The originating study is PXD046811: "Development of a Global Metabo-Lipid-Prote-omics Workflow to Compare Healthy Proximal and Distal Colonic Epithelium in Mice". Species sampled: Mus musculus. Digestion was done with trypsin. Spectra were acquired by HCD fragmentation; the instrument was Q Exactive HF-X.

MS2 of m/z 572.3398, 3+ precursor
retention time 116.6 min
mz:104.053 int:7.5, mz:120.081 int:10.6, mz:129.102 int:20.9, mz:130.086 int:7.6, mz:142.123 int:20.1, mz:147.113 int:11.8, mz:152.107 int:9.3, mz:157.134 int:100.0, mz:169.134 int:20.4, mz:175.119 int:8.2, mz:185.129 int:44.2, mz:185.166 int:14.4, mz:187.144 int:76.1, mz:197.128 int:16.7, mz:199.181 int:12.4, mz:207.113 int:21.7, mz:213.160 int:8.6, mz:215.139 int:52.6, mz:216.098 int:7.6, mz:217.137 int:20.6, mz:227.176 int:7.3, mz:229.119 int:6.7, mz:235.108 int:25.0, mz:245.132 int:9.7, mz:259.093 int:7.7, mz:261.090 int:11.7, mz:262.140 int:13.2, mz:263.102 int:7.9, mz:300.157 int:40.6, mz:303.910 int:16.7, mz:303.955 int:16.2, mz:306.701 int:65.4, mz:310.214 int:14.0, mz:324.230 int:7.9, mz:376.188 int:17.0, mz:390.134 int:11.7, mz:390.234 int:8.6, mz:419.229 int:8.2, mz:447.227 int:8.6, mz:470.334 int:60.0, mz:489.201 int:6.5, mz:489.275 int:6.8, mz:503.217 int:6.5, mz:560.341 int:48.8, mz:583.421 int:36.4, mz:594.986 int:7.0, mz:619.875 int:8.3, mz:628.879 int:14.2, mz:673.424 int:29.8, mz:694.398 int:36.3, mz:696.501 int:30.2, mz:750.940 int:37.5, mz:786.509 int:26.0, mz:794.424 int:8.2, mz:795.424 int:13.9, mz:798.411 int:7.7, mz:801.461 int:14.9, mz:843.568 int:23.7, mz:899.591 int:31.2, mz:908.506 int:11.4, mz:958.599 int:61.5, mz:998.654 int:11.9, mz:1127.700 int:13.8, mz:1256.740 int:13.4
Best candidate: LTLMEEVLLLGLKDK
How sure: 0.99
Other contenders: -
Elemental formula: C78H139N17O23S
Monoisotopic mass: 1713.9950 Da
Mass error: +1.5 ppm
Matched intensity: 40%
Backbone bonds with an ion: 13 of 14
Species: Mus musculus
Observed mass: 1713.998 Da
Fragment ions: 104.053 imm. M, 129.102 y1-H2O, 130.086 y1-NH3, 147.113 y1, 187.144 a2, 197.128 b2-H2O, 215.139 b2, 262.140 y2, 310.214 b3-H2O, 390.134 internal MEE, 390.234 y3, 489.201 internal MEEV, 503.217 internal LMEE, 560.341 y5, 619.875 y11-H2O²⁺, 628.879 y11²⁺, 673.424 y6, 694.398 y12²⁺, 750.940 y13²⁺, 786.509 y7, 798.411 b7-H2O, 801.461 y14²⁺, 899.591 y8, 998.654 y9, 1127.700 y10, 1256.740 y11
Probably co-isolated: ALDFILPLIK (2+), giving 185.129 b2, 300.157 b3, 447.227 b4, 470.334 y4, 583.421 y5, 696.501 y6, 843.568 y7, 958.599 y8